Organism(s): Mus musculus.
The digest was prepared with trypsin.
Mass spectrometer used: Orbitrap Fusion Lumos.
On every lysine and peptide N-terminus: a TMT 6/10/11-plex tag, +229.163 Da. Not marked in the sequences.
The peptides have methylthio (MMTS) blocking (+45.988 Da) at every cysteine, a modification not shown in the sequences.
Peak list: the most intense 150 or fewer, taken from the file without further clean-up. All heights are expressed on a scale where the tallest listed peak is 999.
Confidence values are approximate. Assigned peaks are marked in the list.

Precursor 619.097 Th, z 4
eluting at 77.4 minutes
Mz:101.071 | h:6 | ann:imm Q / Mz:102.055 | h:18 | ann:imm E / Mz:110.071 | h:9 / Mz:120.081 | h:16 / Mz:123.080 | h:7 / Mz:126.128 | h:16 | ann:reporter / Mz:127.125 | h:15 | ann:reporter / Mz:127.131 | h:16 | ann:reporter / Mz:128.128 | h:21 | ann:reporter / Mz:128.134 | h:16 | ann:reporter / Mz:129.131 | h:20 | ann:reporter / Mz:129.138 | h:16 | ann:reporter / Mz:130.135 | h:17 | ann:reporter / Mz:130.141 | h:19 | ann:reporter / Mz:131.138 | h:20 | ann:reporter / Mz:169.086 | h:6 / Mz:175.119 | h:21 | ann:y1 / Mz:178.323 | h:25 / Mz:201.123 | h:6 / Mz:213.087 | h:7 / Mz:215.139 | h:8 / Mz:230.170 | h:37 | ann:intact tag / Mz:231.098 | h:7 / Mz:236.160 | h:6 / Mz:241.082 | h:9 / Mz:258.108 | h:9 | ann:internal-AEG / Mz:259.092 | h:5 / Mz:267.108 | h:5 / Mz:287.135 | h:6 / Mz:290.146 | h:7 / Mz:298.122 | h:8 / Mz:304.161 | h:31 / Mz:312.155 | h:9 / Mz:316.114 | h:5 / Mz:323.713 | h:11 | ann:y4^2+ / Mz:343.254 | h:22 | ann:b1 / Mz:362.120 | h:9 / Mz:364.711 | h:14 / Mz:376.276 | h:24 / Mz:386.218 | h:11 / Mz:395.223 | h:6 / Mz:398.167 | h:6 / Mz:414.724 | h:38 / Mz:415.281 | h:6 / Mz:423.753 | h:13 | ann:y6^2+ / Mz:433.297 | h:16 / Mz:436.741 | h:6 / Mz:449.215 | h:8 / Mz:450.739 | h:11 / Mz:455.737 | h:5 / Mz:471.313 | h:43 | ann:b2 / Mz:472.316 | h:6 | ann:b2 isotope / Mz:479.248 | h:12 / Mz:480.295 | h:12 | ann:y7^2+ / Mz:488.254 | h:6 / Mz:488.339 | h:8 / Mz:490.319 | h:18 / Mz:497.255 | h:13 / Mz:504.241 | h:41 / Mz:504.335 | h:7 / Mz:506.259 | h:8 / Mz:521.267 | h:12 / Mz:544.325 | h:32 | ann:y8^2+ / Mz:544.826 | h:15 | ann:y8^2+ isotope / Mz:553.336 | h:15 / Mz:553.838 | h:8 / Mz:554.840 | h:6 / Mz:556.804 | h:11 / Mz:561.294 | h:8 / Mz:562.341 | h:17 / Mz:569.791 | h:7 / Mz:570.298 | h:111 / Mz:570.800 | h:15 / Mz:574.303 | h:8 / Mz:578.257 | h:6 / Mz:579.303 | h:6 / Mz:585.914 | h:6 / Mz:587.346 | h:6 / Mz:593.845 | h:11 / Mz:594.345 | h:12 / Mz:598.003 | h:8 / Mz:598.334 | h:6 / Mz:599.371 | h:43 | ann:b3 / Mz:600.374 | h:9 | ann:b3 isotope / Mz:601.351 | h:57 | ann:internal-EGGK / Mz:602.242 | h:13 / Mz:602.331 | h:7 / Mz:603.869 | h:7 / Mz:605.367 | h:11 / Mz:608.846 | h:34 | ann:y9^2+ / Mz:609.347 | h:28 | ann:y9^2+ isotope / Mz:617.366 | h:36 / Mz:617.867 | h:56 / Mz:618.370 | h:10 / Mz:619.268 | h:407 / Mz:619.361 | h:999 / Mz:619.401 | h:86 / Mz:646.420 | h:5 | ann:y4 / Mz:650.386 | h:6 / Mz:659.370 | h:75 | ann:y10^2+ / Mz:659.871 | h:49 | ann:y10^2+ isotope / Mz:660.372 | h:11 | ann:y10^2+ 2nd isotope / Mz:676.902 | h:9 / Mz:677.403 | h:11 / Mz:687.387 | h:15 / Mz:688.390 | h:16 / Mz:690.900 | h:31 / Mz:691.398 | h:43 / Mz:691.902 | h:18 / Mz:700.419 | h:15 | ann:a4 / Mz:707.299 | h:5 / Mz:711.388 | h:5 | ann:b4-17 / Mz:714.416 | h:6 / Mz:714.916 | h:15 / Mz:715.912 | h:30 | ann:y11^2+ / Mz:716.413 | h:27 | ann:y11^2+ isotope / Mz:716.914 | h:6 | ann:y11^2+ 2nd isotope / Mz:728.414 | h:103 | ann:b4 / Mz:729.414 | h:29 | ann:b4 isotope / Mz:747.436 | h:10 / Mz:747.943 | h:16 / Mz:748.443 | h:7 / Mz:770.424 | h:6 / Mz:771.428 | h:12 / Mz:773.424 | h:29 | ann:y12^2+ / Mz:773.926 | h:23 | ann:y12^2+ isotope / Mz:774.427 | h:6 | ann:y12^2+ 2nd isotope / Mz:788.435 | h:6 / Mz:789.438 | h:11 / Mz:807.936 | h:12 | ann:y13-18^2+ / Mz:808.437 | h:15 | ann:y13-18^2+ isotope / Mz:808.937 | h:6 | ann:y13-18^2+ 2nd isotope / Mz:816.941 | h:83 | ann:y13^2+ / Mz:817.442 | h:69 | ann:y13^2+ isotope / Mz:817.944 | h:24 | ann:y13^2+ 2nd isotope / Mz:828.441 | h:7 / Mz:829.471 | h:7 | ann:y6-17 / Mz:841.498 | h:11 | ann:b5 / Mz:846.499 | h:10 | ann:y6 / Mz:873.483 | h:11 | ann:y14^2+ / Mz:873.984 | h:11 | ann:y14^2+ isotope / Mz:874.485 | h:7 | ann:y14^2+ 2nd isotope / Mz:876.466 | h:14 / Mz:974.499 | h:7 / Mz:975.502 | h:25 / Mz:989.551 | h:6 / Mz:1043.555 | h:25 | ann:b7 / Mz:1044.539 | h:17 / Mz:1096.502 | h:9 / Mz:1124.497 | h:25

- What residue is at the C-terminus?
  It is arginine (R).

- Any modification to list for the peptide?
  No reportable modification.

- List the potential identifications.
  LQQEISDLTEQIAEGGKR (confidence 0.99)

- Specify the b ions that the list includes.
  b1, b2, b3, b4, b5 and b7.

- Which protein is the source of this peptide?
  Myosin-2 (Myh2, G3UW82), residues 1512 to 1529; number of other genes with the same peptide: 1.